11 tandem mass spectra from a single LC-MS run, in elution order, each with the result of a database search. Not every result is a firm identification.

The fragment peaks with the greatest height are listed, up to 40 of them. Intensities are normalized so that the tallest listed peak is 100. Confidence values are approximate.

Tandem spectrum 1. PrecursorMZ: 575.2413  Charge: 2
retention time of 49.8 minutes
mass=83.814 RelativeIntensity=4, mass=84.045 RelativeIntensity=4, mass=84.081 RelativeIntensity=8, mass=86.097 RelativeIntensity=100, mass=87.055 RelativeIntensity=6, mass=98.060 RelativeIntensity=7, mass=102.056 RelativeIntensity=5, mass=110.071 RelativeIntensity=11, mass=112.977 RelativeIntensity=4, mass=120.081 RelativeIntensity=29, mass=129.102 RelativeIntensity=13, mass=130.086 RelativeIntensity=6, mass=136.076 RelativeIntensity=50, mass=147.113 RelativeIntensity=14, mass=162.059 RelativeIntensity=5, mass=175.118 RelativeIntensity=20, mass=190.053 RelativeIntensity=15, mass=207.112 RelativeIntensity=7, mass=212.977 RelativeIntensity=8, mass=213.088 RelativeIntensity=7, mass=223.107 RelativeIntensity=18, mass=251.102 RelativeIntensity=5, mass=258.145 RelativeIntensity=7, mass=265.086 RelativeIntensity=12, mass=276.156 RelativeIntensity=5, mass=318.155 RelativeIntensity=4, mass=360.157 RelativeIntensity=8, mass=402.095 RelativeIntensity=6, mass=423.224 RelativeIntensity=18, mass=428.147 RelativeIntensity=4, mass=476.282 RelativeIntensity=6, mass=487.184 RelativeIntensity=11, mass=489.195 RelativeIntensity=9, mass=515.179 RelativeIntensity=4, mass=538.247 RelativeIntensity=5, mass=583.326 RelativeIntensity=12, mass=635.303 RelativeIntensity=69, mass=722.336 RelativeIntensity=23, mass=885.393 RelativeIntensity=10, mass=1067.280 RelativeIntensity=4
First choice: IC(+47.98)YSPDFEK - fairly high, 90%
Intensity explained: 81% | Cleavages seen: 7 of 8 | Precursor neutral mass: 1148.468 Da | Order not shown by the fragments: I1-C2
Fragment ions:
84.045,imm E-H2O
84.081,imm K-NH3
86.097,imm L/I
102.056,imm E
120.081,imm F
129.102,y1-H2O
130.086,y1-NH3
136.076,imm Y
147.113,y1
213.088,int. PD
223.107,int. YS-CO
251.102,int. YS
258.145,y2-H2O
265.086,b2
276.156,y2
318.155,y5++
360.157,int. PDF
402.095,int. C(+47.98)YS
423.224,y3
428.147,b3
487.184,a4
489.195,int. PDFE
515.179,b4
538.247,y4
635.303,y5
722.336,y6
885.393,y7

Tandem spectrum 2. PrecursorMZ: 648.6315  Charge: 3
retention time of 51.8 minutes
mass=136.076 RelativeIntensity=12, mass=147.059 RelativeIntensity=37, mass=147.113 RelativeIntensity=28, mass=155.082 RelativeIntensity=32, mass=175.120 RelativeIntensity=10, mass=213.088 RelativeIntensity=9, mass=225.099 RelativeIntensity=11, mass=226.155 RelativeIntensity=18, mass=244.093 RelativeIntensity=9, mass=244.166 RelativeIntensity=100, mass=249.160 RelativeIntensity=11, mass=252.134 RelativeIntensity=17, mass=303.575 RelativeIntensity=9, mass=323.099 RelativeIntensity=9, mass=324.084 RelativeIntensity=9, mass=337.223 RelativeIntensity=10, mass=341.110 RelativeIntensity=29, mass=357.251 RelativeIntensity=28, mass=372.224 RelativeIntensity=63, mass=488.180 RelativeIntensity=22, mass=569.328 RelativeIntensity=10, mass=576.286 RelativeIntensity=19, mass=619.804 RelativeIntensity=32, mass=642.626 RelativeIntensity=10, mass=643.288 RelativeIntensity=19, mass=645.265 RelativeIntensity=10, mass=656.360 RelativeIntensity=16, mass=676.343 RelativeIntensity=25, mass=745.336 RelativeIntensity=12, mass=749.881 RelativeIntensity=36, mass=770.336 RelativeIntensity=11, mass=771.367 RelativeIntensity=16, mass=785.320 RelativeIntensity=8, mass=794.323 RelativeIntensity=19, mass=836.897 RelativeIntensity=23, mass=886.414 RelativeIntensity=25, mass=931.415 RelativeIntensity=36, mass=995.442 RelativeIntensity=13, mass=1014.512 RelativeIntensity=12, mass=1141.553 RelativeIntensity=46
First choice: (+27.99)-NEC(+71.04)FLSHKDDSPDLPK - medium, 80%
Precursor neutral mass: 1942.873 Da
Fragment ions:
147.113,y1
213.088,int. PD
225.099,int. SH
226.155,y2-H2O
244.093,a2
244.166,y2
357.251,y3
569.328,y5
576.286,y10++
619.804,y11++
642.626,precursor-H2O+++
656.360,y6
676.343,y12++
749.881,y13++
785.320,b13-H2O++
794.323,b13++
836.897,y14++
886.414,y8
1014.512,y9

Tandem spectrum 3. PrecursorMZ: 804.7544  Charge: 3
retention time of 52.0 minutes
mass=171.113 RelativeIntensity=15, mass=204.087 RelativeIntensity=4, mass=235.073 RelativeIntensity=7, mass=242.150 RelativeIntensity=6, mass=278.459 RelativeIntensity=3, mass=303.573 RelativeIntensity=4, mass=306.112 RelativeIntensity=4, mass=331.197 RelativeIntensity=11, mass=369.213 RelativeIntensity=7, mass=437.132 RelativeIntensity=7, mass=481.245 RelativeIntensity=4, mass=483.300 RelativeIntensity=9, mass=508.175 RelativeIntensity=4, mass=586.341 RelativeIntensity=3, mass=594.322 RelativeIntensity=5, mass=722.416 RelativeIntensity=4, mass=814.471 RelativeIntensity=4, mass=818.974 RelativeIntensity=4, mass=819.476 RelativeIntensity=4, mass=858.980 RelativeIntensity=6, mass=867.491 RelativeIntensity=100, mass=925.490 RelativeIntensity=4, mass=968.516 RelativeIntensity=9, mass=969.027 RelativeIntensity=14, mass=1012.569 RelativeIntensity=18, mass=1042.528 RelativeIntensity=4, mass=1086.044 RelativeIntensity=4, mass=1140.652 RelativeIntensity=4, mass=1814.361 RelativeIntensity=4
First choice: GIASM(+15.99)SDPPTANIKPTPVVSTPSK selected as M+1 - fairly high, 90%
Intensity explained: 74% | Cleavages seen: 9 of 23 | Precursor neutral mass: 2411.241 Da (M+1 peak) | Order not shown by the fragments: G1-I2, S4-M5, S6-D7, P9-I13, P15-T16, P17-T21, P22-K24
Fragment ions:
171.113,b2
235.073,int. SM(+15.99)
242.150,b3
306.112,int. ASM(+15.99)
331.197,y3
437.132,int. SM(+15.99)SD
594.322,int. PPTANI
814.471,y8
818.974,y16++
819.476,y16++ isotope
858.980,y17-NH3++
867.491,y17++
968.516,y19++
1012.569,y10
1140.652,y11

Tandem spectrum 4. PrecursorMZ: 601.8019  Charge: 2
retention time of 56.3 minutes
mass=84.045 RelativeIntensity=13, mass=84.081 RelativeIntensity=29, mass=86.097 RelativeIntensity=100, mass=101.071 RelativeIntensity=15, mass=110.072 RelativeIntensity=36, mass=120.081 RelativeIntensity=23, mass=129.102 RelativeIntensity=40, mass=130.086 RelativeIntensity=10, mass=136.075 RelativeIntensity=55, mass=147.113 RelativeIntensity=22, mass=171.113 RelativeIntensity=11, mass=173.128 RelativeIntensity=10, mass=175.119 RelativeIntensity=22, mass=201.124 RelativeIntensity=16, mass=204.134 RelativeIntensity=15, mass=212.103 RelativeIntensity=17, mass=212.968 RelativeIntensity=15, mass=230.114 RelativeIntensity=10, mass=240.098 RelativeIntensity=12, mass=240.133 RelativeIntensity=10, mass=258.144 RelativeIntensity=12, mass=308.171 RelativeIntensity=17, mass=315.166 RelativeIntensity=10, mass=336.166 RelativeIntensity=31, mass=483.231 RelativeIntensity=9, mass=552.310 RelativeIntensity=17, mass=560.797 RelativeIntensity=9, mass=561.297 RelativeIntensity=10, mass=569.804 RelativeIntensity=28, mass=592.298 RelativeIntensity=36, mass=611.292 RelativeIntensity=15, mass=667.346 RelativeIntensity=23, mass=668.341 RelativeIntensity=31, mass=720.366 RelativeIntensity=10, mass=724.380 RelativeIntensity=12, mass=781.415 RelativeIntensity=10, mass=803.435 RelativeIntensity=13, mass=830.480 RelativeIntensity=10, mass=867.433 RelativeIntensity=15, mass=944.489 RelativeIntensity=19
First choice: (+27.99)-IGHFQLM(+15.99)QGK - medium, 75%
Precursor neutral mass: 1201.589 Da
Fragment ions:
84.045,imm Q-NH3
84.081,imm K-NH3
86.097,imm L/I
101.071,imm Q
110.072,imm H
120.081,imm F
129.102,y1-H2O
130.086,y1-NH3
147.113,y1
171.113,a2
204.134,y2
308.171,a3
315.166,y3-NH3
336.166,b3
483.231,b4
569.804,precursor-CH4SO++
611.292,b5
720.366,y6
724.380,b6
803.435,y7-CH4SO
867.433,y7

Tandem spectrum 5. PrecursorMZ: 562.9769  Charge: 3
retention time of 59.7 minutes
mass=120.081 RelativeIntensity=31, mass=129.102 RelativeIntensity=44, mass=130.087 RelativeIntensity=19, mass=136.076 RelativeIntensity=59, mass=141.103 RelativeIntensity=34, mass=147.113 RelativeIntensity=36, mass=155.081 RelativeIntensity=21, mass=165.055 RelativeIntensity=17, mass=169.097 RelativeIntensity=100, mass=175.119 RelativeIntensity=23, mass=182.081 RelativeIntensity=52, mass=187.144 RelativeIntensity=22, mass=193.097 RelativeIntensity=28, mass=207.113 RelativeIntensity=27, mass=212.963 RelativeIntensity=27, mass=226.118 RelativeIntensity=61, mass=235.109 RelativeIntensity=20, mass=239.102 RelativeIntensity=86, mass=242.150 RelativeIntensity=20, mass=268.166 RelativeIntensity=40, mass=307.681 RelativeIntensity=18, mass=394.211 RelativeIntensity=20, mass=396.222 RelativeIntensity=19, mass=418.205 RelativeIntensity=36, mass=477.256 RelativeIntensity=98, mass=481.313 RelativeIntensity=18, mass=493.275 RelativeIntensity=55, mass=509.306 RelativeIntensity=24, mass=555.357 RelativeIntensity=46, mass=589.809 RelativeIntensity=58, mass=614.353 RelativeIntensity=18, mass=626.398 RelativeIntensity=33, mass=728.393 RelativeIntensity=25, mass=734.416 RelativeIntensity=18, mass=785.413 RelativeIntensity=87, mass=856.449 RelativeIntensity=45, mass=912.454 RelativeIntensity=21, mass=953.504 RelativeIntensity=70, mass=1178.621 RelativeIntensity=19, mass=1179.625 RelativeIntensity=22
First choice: AGLPAVPGAPAGGGPGELAK - fairly high, 90%
Intensity explained: 54% | Cleavages seen: 8 of 19 | Precursor neutral mass: 1685.909 Da | Order not shown by the fragments: A1-L3, P4-V6, P7-A9, P15-A19
Fragment ions:
129.102,y1-H2O
130.087,y1-NH3
147.113,y1
226.118,int. PGA
242.150,b3
268.166,int. GLP
307.681,y6++
394.211,int. PGAPA
477.256,y11++
481.313,a6
493.275,int. PAVPGA
509.306,b6
589.809,y14++
614.353,y6
728.393,y8
734.416,b9
785.413,y9
856.449,y10
953.504,y11
1178.621,y14
1179.625,y14 isotope

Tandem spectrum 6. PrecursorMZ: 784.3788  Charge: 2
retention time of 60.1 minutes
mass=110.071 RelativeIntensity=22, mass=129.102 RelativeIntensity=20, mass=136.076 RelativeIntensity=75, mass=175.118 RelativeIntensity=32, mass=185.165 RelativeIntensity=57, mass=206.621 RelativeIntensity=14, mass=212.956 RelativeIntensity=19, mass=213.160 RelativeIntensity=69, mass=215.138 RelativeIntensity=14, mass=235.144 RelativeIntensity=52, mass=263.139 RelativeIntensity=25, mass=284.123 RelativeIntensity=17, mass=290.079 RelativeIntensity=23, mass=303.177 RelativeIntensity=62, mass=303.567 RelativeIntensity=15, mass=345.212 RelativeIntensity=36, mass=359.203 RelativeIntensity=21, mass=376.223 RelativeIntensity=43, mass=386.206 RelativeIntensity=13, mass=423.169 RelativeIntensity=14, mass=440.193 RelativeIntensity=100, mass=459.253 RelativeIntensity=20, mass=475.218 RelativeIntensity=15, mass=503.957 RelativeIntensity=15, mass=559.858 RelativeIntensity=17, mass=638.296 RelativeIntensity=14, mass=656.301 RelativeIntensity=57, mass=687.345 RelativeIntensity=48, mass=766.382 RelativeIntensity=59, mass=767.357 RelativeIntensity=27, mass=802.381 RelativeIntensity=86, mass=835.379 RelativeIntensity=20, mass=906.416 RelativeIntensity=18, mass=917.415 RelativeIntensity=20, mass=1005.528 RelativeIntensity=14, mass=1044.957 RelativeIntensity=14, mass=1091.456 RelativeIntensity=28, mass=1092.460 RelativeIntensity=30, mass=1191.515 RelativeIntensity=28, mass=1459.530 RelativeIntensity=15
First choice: LVYVC(+71.04)DPVMGDQR selected as M+2 - high, 99%
Intensity explained: 40% | Cleavages seen: 8 of 12 | Precursor neutral mass: 1566.743 Da (M+2 peak) | Order not shown by the fragments: L1-V2, P7-M9, G10-D11
Fragment ions:
136.076,imm Y
175.118,y1
185.165,a2
213.160,b2
303.177,y2
376.223,b3
475.218,y4
802.381,y7
917.415,y8
1091.456,y9
1092.460,y9 isotope

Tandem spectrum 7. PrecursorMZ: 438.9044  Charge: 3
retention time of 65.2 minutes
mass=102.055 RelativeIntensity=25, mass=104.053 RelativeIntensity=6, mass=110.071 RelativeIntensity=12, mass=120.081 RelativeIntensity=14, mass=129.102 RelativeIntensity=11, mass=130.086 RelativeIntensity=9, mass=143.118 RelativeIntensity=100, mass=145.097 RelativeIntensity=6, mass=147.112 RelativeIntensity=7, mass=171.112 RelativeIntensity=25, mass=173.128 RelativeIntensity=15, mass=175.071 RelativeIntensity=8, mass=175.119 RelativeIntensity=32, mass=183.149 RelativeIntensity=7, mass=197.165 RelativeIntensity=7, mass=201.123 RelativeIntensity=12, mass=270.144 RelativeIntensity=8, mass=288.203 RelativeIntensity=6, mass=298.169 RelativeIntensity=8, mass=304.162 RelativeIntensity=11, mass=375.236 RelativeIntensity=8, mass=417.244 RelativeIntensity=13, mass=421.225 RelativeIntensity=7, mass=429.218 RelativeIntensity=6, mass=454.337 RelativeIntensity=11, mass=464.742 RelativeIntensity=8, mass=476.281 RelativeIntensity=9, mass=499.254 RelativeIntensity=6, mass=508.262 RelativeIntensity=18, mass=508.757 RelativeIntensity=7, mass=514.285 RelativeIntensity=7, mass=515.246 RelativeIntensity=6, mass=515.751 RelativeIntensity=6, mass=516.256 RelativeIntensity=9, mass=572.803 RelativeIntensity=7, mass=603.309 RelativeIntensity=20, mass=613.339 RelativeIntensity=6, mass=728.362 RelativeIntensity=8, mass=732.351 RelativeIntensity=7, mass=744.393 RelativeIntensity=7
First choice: no confident match
Precursor neutral mass: 1313.691 Da

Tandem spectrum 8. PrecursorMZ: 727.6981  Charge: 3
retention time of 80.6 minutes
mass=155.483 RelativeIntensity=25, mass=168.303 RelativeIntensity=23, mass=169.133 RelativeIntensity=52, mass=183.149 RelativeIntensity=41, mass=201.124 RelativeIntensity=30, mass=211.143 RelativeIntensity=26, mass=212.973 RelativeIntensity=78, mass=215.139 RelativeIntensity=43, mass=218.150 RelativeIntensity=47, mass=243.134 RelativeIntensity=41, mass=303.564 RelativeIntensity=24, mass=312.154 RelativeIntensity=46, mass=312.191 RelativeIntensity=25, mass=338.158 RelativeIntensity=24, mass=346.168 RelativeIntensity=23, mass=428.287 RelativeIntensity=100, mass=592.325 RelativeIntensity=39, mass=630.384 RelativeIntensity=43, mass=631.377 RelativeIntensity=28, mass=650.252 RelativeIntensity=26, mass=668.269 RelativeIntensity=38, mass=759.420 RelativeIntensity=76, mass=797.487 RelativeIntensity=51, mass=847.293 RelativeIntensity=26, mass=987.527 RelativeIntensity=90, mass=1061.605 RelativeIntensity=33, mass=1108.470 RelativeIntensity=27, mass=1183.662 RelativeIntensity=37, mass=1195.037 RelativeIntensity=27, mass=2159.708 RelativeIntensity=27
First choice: C(+71.04)AGTTYLESPVDLETTPLAK selected as M+1 - fairly high, 90%
Intensity explained: 62% | Cleavages seen: 7 of 19 | Precursor neutral mass: 2180.072 Da (M+1 peak) | Order not shown by the fragments: C1-Y6, L7-S9, P10-V11, D12-L13, P17-L18, A19-K20
Fragment ions:
183.149,int. PL-CO
201.124,y2-NH3
211.143,int. PL
215.139,int. LE-CO
218.150,y2
243.134,int. LE
312.154,int. PVD
312.191,int. TPL
428.287,y4
592.325,y11++
630.384,y6
650.252,b6-H2O
668.269,b6
759.420,y7
987.527,y9
1183.662,y11

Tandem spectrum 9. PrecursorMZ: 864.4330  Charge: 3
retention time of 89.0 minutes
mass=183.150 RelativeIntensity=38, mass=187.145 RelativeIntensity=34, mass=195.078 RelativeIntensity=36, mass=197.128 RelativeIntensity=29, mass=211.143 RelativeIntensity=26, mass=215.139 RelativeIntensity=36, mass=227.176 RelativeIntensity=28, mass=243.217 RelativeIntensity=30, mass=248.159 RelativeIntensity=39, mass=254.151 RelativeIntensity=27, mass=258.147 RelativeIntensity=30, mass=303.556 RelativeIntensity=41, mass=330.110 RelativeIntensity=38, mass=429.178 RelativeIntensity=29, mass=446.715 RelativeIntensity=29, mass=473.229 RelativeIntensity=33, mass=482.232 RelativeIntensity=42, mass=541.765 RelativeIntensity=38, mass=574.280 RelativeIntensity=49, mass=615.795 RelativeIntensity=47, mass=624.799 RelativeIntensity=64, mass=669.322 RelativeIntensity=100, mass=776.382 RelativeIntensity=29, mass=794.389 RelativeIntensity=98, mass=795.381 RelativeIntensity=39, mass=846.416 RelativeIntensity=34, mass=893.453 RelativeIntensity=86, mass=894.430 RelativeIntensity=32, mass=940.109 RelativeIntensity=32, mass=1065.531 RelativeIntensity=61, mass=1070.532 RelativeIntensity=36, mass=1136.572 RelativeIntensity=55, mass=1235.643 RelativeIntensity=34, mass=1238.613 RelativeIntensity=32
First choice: QM(+15.99)AVSYITATTTAVATAVGMNMLTK selected as M+1 - low, 55%; else Q(+0.98)M(+15.99)AVSYITATTTAVATAVGMNMLTK - very low, 35%
Precursor neutral mass: 2590.277 Da (M+1 peak)
Fragment ions (best match):
248.159,y2
330.110,b3-NH3
429.178,b4-NH3
776.382,y7-H2O
794.389,y7
893.453,y8
1065.531,y10
1136.572,y11
1235.643,y12

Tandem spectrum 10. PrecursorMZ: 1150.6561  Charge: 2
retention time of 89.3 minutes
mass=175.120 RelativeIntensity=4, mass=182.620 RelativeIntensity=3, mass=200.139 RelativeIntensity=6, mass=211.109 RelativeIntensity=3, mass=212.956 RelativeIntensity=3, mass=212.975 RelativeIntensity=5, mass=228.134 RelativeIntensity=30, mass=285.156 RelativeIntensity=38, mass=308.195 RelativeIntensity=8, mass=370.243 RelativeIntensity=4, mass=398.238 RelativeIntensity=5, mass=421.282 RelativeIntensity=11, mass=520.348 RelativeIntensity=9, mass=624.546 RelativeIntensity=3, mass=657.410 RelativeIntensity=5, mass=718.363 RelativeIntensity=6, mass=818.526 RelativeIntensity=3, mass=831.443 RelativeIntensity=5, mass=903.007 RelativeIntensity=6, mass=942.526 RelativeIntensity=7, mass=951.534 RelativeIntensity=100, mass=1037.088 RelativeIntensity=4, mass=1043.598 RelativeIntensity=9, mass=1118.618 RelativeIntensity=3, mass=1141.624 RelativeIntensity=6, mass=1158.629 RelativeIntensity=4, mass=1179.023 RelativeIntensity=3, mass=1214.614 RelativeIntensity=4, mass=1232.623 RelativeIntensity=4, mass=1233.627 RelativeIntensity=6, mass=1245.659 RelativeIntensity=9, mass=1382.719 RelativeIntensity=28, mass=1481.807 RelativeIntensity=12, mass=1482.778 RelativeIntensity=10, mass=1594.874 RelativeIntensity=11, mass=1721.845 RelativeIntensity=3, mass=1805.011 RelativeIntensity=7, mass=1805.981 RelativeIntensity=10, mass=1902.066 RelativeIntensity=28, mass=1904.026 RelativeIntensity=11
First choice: NLGLPPILVHSDLVLANWATR selected as M+1 - high, 99%
Intensity explained: 80% | Cleavages seen: 12 of 20 | Precursor neutral mass: 2299.298 Da (M+1 peak) | Order not shown by the fragments: N1-L2, P6-I7, L8-V9, L13-V14, A16-T20
Fragment ions:
175.120,y1
200.139,a2
211.109,b2-NH3
228.134,b2
285.156,b3
308.195,int. LPP
370.243,a4
398.238,b4
421.282,int. LPPI
520.348,int. PPILV
657.410,int. PPILVH
718.363,y6
831.443,y7
903.007,y16++
942.526,y17-H2O++
951.534,y17++
1043.598,y9
1141.624,precursor-NH3++
1158.629,y10
1245.659,y11
1382.719,y12
1594.874,y14
1805.011,y16
1902.066,y17

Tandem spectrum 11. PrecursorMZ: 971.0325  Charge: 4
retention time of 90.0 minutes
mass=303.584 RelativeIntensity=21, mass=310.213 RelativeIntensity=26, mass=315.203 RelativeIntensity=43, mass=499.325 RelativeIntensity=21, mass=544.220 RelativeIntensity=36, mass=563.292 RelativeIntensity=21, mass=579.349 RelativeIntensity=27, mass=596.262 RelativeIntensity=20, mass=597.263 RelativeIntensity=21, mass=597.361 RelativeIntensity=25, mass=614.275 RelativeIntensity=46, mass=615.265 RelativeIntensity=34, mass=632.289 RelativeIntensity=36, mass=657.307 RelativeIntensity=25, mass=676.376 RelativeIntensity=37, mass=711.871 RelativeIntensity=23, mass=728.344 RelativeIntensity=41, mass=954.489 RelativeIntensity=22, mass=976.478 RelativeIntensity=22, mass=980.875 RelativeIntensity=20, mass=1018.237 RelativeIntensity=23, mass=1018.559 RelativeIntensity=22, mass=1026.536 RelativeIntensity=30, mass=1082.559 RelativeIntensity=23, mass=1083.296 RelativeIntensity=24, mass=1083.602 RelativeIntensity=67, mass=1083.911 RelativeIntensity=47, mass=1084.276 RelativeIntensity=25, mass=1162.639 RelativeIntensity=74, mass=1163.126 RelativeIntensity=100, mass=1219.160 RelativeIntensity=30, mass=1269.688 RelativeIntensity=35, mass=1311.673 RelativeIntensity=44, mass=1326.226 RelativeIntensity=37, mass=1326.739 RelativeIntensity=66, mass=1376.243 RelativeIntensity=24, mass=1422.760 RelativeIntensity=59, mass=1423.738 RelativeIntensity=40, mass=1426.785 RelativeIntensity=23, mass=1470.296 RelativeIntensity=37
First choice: TSATDGVPVISTVITLPHVIVENIPLHVNADLPSFGR selected as M+2 - fairly high, 85%
Intensity explained: 40% | Cleavages seen: 9 of 36 | Precursor neutral mass: 3880.101 Da (M+2 peak) | Order not shown by the fragments: T1-V7, P8-V13, P17-I24, P25-V28, N29-D31, P33-R37
Fragment ions:
310.213,int. PVI
563.292,y5
597.361,int. PVISTV
614.275,b7-H2O
632.289,b7
676.376,y6
711.871,y13++
976.478,y9
1083.296,y30+++
1162.639,y21++
1219.160,y22++
1269.688,y23++
1326.226,y24++
1326.739,y24++ isotope
1422.760,y13

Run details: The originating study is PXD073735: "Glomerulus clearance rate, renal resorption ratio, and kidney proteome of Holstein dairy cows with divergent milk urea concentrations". The material is from Bos taurus. Conditions of this sample: strain: German Holstein; material: kidney cortex and medulla; medium: total mixed ration, 15% crude protein. Digested with trypsin. Spectra from Q Exactive HF.